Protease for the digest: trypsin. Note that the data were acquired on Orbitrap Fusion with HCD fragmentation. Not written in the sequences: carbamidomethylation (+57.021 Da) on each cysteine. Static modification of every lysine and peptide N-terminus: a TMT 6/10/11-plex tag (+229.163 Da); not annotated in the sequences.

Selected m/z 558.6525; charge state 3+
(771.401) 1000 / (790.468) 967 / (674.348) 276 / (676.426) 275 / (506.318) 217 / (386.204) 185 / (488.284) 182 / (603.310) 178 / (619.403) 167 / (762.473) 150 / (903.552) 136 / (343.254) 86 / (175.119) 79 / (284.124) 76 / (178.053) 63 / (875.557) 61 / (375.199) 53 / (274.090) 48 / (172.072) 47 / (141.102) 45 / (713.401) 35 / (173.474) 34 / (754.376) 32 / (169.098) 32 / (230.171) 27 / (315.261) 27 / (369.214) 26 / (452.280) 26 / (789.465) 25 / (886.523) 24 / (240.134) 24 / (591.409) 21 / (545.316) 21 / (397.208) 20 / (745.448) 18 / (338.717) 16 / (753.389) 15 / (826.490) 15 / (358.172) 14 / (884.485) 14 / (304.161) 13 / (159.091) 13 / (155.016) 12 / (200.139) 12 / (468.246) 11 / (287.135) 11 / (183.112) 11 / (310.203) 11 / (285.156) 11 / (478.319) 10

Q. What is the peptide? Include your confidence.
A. IYIGNLPADIAER 99%

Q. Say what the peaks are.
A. y7+ 771.401; b5+ 790.468; y6+ 674.348; b4+ 676.426; b2+ 506.318; y7++ 386.204; y4+ 488.284; y5+ 603.310; b3+ 619.403; a5+ 762.473; b6+ 903.552; b1+ 343.254; y1+ 175.119; internal PAD 284.124; a6+ 875.557; y3+ 375.199; internal GN 172.072; internal PA-CO 141.102; y7-NH3+ 754.376; internal PA 169.098; intact tag 230.171; a1+ 315.261; b6-NH3+ 886.523; a3+ 591.409; internal LPAD 397.208; y7-H2O+ 753.389; y3-NH3+ 358.172; y8+ 884.485; y2+ 304.161; internal PADIA 468.246; y2-NH3+ 287.135; internal IGN 285.156; a2+ 478.319